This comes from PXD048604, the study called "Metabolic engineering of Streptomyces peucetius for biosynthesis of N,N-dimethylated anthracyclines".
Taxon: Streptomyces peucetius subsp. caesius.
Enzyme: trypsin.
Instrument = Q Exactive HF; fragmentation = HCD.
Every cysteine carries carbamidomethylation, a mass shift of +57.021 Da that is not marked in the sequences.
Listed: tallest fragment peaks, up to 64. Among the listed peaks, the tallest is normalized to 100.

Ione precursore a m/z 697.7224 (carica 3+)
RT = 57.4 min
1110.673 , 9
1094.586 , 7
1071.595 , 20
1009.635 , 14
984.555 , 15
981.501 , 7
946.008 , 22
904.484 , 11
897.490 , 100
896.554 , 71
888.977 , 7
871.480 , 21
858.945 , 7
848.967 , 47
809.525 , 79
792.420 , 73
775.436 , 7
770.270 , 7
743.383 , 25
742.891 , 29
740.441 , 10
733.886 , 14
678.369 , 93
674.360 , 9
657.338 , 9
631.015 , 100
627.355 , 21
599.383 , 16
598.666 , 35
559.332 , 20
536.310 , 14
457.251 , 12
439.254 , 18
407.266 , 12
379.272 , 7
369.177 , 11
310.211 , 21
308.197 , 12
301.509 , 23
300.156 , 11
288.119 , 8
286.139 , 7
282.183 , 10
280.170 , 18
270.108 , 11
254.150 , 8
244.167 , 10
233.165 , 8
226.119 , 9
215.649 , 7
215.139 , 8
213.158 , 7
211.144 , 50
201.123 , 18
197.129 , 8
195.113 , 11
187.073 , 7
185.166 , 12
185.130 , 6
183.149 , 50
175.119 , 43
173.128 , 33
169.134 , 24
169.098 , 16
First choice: SLPPLVEPAAELTVDEVRR, probability 99%
Formula: C92H155N25O30
Theoretical neutral mass: 2090.1372 Da
Protein: Adenylyltransferase/sulfurtransferase MoeZ (moeZ, A0ABY6IB72)
Protein's organism: Streptomyces peucetius
Precursor neutral mass: 2090.145 Da
Residues the ladder does not order: S1-L2, P8-V14, V17-R18
Matched peaks: 175.12 = y1, 215.65 = y3^2, 559.33 = y4, 280.17 = y4^2, 674.36 = y5, 678.37 = y12^2, 742.89 = y13^2, 792.42 = y14^2, 848.97 = y15^2, 897.49 = y16^2, 598.67 = y16^3, 631.02 = y17^3, 201.12 = b2, 657.34 = y5-NH3, 733.89 = y13-H2O^2, 888.98 = y16-NH3^2, 173.13 = a2, 308.20 = LPP internal, 310.21 = PLV internal, 369.18 = EPAA internal, 407.27 = PPLV internal, 439.25 = PLVE internal, 536.31 = PPLVE internal
Further peaks fit a co-eluting peptide: VGETLSPLPLTLR (2+, m/z 698.42): 286.14 = b3, 809.53 = y7, 896.55 = y8, 1009.64 = y9